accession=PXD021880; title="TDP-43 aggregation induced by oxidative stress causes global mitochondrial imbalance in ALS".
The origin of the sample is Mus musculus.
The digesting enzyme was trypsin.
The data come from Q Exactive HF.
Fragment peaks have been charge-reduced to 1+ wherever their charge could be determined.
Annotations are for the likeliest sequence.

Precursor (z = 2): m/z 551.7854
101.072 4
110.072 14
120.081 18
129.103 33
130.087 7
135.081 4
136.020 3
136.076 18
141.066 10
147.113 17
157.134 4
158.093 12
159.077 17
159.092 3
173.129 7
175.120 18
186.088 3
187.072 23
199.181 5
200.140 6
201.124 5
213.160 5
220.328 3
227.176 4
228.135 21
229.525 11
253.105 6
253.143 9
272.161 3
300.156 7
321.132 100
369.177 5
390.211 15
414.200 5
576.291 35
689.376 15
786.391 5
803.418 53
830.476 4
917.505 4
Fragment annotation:
175.120 → y1 +R
390.211 → y3 +TN
576.291 → y4 +W
689.376 → y5 +L
803.418 → y6 +N
187.072 → b2 +DA
300.156 → b3 +I
414.200 → b4 +N
158.093 → y1-NH3
786.391 → y6-NH3
159.077 → a2
272.161 → a3
159.092 → imm. W
Candidate peptides:
- DAINLWTNR (99%)
Modifications: none | Calculated mass: 1101.5567 Da | Bond coverage: 6 of 8 | Taxon: Mus musculus | Residues whose order the peaks leave open: D1-A2, T7-N8